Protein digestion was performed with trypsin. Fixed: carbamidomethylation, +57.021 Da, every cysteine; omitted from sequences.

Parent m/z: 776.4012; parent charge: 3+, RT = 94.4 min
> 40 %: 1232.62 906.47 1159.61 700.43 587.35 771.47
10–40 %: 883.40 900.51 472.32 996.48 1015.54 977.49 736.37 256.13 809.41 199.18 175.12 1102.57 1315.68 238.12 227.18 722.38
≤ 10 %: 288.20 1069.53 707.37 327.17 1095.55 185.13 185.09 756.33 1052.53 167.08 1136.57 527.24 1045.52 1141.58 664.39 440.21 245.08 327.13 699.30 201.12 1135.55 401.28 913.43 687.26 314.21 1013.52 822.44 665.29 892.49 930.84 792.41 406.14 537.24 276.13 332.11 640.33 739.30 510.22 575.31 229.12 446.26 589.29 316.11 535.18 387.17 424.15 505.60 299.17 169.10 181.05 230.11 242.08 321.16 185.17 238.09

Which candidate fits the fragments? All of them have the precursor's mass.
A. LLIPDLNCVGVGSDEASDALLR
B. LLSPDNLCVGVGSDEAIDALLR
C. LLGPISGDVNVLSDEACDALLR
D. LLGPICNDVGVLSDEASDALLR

B, peptide LLSPDNLCVGVGSDEAIDALLR. Matching b and y ions: 7 for A, 17 for B, 6 for C and 6 for D.

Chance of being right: 99%
Explained peaks: y1 175.12; internal SP 185.09; a2 199.18; internal LS 201.12; b2 227.18; internal ID 229.12; internal DE 245.08; y2 288.20; b3 314.21; internal DEA 316.11; internal PDN 327.13; internal SDE 332.11; y3 401.28; internal PDNL 440.21; y4 472.32; y5 587.35; b6 640.33; y6 700.43; y7 771.47; y8 900.51; b8 913.43; y9 1015.54; b10 1069.53; y10 1102.57; y11-H2O 1141.58; y11 1159.61; y13 1315.68
Likely interfering peptide: LAFQEFM(+15.99)IVPSAAPSFSEALR [z=3] - b2 185.13; y5 575.31; b5 589.29; b6 736.37; y7 809.41; y8 906.47; b8 996.48; y12 1232.62